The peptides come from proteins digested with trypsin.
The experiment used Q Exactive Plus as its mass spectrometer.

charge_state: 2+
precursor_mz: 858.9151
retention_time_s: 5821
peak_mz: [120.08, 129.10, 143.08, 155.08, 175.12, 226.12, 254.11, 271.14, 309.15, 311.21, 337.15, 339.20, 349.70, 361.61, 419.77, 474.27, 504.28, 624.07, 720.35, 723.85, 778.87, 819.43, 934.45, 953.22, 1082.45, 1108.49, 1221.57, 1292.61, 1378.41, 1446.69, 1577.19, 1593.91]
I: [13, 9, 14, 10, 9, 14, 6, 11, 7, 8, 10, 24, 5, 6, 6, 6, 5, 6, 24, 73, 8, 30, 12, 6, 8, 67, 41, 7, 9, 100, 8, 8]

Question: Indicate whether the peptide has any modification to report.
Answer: Yes, specifically propionamide on C8.

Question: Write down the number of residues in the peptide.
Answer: It has 16 residues.

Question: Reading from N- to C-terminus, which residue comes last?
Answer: It is arginine (R).

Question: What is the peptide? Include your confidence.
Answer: AAQPGALC[+71.0371]DVSEELSR (90%)

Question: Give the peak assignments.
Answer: 175.12 y1, 504.28 y4, 720.35 y6, 819.43 y7, 934.45 y8, 1108.49 y9, 1221.57 y10, 1292.61 y11, 1446.69 y13, 723.85 y13++, 143.08 b2, 271.14 b3, 778.87 y14-H2O++, 254.11 b3-NH3, 155.08 internal PG, 226.12 internal QP, 339.20 internal PGAL

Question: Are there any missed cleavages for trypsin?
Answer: None were missed.